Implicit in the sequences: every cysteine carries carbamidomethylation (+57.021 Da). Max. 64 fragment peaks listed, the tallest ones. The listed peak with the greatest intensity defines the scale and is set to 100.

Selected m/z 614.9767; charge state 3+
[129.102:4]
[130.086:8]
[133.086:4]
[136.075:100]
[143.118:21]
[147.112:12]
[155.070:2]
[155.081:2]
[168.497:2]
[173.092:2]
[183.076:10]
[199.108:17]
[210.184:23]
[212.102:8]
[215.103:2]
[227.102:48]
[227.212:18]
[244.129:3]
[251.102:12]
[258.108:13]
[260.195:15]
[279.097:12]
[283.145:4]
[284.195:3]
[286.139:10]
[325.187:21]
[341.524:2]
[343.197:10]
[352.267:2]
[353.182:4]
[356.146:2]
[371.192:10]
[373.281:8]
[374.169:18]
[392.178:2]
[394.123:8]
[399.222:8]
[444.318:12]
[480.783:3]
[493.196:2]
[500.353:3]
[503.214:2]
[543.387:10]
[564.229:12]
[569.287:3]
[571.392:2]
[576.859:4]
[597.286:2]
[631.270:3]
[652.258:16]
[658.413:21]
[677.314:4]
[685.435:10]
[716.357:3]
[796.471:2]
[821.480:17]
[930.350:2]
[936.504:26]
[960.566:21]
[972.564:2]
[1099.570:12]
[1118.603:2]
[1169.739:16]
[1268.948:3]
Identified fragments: 147.112 y1, 260.195 y2, 373.281 y3, 444.318 y4, 543.387 y5, 658.413 y6, 821.480 y7, 936.504 y8, 1099.570 y9, 258.108 b3, 371.192 b4, 597.286 b6, 129.102 y1-H2O, 130.086 y1-NH3, 183.076 b2-H2O, 353.182 b4-H2O, 173.092 a2, 343.197 a4, 199.108 int(PE-CO), 215.103 int(DV), 227.102 int(PE), 251.102 int(YD-CO), 279.097 int(YD), 284.195 int(VAL), 286.139 int(DVA), 374.169 int(PEF), 394.123 int(DYD), 399.222 int(DVAL), 493.196 int(DYDV), 652.258 int(PEFYD), 136.075 Y immonium
Plausible peptides:
* EAGIPEFYDYDVALIK (0.99)
Formula: C87H127N17O27
Theoretical neutral mass: 1841.9087 Da
Mass error: -0.3 ppm
Matched intensity: 68%
Bond coverage: 12 of 15
Protein's organism: Homo sapiens
Precursor neutral mass: 1841.908 Da
Order taken from the database: E1-G3, P5-E6

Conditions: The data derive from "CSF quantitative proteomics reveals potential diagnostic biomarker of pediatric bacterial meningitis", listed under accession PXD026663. The sample was obtained from Homo sapiens. Recorded for this sample: material: cerebrospinal fluid. Digestion of the proteins employed trypsin. The instrument used was Q Exactive. Fragments with a clear isotope pattern were recalculated as singly charged ions.